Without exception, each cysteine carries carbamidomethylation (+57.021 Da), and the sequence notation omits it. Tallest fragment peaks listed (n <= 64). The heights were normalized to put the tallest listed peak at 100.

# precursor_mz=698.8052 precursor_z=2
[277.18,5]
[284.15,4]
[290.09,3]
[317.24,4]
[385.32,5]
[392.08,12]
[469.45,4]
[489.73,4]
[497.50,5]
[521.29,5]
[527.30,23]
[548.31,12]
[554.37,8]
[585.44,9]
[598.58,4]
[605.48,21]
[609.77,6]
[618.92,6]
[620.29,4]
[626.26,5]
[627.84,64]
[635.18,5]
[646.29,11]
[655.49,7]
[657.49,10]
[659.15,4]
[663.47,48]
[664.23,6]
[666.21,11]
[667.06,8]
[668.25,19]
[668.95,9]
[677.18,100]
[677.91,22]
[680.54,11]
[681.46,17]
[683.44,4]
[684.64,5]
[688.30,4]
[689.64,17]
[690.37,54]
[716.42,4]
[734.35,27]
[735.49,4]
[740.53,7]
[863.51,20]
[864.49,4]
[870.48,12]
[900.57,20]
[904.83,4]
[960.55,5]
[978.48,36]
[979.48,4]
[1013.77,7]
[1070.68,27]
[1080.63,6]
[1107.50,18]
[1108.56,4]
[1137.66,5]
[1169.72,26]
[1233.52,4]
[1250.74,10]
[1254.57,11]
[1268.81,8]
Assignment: (carb)-VFEDEGEYTHK
ID confidence: 0.90
Alternative assignments: -
Mods: carbamylation on the N-terminus
Chemical formula: C61H85N15O23
Theoretical neutral mass: 1395.5943 Da
Precursor error: +1.1 ppm
Backbone bonds with an ion: 9 of 10
From protein: Uncharacterized protein YxiG (yxiG, P42299)
Identified fragments: 284.15 y2, 385.32 y3, 548.31 y4, 677.18 y5, 734.35 y6, 863.51 y7, 978.48 y8, 489.73 y8^2, 1107.50 y9, 554.37 y9^2, 1254.57 y10, 627.84 y10^2, 290.09 b2, 663.47 b5, 716.42 y6-18, 960.55 y8-18, 1233.52 b10-17, 689.64 parent-18^2, 735.49 y6+i, 864.49 y7+i, 979.48 y8+i, 1108.56 y9+i

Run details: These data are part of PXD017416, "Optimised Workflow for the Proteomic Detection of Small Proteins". Source species: Bacillus subtilis subsp. subtilis str. 168. Protease for the digest: trypsin. MS/MS fragmentation: CID. Fragment masses are of low resolution, good to about 0.5 m/z.